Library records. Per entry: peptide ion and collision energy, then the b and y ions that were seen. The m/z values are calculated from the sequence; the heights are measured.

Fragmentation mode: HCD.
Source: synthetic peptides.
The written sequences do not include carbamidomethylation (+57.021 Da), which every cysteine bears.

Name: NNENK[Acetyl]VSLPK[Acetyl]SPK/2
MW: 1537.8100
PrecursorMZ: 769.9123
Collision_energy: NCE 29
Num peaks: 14
147.11 30 y1
229.09 160 b2
244.17 30 y2
358.14 120 b3
472.18 110 b4
501.30 40 y4
598.36 999 y5
642.28 270 b5
711.44 110 y6
741.35 70 b6
798.47 350 y7
897.54 230 y8
1067.65 70 y9
1181.69 80 y10

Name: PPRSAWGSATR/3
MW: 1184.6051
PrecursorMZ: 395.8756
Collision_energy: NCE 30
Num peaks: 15
175.12 70 y1
255.15 10 b5++
276.17 30 y2
347.20 60 y3
348.18 20 b6++
434.24 70 y4
491.26 220 y5
496.26 30 y9++
509.28 50 b5
544.78 999 y10++
677.34 30 y6
695.36 10 b6
748.37 20 y7
752.38 10 b7
835.41 60 y8

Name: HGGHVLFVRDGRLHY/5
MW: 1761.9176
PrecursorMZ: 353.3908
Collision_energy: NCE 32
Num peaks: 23
182.08 340 y1
195.09 799 b2
244.62 150 b5++
252.11 350 b3
301.16 80 b6++
319.14 80 y2
323.18 230 y5++
373.53 20 b10+++
374.70 30 b7++
380.69 20 y6++
388.21 30 y9+++
389.17 999 b4
425.90 50 y10+++
444.57 60 b12+++
458.74 10 y7++
482.27 50 b13+++
488.24 130 b5
508.28 110 y8++
581.81 420 y9++
601.32 20 b6
638.35 220 y10++
645.35 40 y5
760.37 30 y6

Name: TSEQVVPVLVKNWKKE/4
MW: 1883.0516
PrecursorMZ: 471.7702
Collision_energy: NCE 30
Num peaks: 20
148.06 20 y1
189.09 40 b2
276.16 150 y2
318.13 30 b3
404.25 30 y3
414.25 290 y10+++
416.74 30 y6++
446.19 280 b4
466.27 40 y7++
522.81 200 y8++
545.26 390 b5
572.35 100 y9++
590.33 30 y4
620.87 999 y10++
644.33 20 b6
670.41 30 y11++
704.37 50 y5
832.47 70 y6
931.54 60 y7
1044.62 80 y8

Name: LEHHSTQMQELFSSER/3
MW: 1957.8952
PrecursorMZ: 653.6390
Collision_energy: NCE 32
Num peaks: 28
175.12 200 y1
243.13 80 b2
304.16 30 y2
313.15 30 y5++
380.19 80 b3
391.19 130 y3
417.20 380 b7++
478.23 569 y4
482.72 180 b8++
517.25 120 b4
546.75 260 b9++
604.28 90 b5
611.27 240 b10++
625.29 999 y5
667.81 40 b11++
678.32 10 y11++
705.33 70 b6
738.38 589 y6
790.36 20 y13++
833.39 300 b7
867.42 549 y7
964.43 200 b8
995.48 230 y8
1092.49 60 b9
1126.52 80 y9
1221.53 80 b10
1334.62 10 b11
1442.66 10 y12

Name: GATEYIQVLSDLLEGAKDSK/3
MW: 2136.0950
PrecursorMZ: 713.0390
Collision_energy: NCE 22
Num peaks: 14
129.07 91 b2
230.11 182 b3
234.14 121 y2
359.16 151 b4
522.22 151 b5
581.80 91 y11++
635.30 121 b6
638.34 151 y12++
687.88 182 y13++
751.91 484 y14++
808.45 696 y15++
889.98 999 y16++
954.50 394 y17++
1005.03 272 y18++

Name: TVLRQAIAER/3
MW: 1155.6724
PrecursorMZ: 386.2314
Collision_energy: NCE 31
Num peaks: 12
175.12 160 y1
201.12 60 b2
304.16 20 y2
375.20 170 y3
422.24 70 y7++
478.79 999 y8++
488.28 70 y4
528.32 200 y9++
559.32 50 y5
598.37 20 b5
669.40 50 b6
687.38 90 y6

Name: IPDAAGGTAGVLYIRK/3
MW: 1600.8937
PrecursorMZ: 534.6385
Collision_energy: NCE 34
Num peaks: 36
147.11 80 y1
211.14 100 b2
290.18 70 y4++
303.21 110 y2
326.17 40 b3
346.73 280 y5++
396.26 60 y6++
397.21 40 b4
416.30 300 y3
424.77 100 y7++
460.29 80 y8++
468.25 50 b5
510.81 30 y9++
525.27 20 b6
539.32 70 y10++
567.84 250 y11++
579.36 939 y4
582.29 40 b7
603.35 210 y12++
638.87 260 y13++
683.34 90 b8
692.45 999 y5
696.39 310 y14++
744.91 230 y15++
754.37 20 b9
791.51 120 y6
811.39 160 b10
848.54 420 y7
910.46 60 b11
919.57 170 y8
1020.62 50 y9
1077.64 70 y10
1134.66 160 y11
1205.70 50 y12
1276.74 20 y13
1391.76 10 y14

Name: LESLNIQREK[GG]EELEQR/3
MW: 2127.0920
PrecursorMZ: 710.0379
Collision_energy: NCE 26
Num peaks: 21
175.12 20 y1
243.13 260 b2
303.18 30 y2
330.17 90 b3
545.30 20 y4
557.29 30 b5
587.79 10 y8++
663.36 30 b10++
665.84 110 y9++
670.38 30 b6
674.35 50 y5
729.87 200 y10++
786.41 170 y11++
792.40 30 b12++
803.39 50 y6
843.43 460 y12++
899.97 120 y13++
913.47 40 b14++
943.49 999 y14++
1008.01 220 y15++
1045.53 20 y7

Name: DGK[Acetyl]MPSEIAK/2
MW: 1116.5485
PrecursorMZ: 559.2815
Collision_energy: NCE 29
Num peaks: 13
147.11 80 y1
173.06 10 b2
218.15 70 y2
331.23 40 y3
343.16 529 b3
473.26 60 y8++
474.20 70 b4
501.77 10 y9++
547.31 30 y5
644.36 999 y6
775.40 490 y7
945.51 30 y8
1002.53 50 y9

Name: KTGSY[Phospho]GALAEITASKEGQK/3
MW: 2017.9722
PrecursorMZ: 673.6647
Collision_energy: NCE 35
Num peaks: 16
147.11 250 y1
332.19 200 y3
374.20 60 b4
424.73 90 y8++
461.24 250 y4
589.33 170 y5
676.36 340 y6
745.29 500 b7
747.40 480 y7
848.45 999 y8
858.38 490 b8
929.41 460 b9
961.53 200 y9
1058.46 659 b10
1090.57 90 y10
1161.61 90 y11

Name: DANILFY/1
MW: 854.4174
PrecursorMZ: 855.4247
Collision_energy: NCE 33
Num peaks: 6
187.07 150 b2
301.11 999 b3
329.15 70 y2
414.20 529 b4
527.28 90 b5
674.35 20 b6

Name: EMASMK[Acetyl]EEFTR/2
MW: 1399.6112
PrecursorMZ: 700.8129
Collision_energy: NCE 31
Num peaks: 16
175.12 150 y1
261.09 280 b2
276.17 150 y2
332.13 80 b3
419.16 30 b4
423.24 230 y3
426.22 120 y6++
491.74 140 y7++
535.25 70 y8++
552.28 350 y4
570.77 10 y9++
681.32 819 y5
851.43 999 y6
982.47 529 y7
1069.50 879 y8
1140.54 729 y9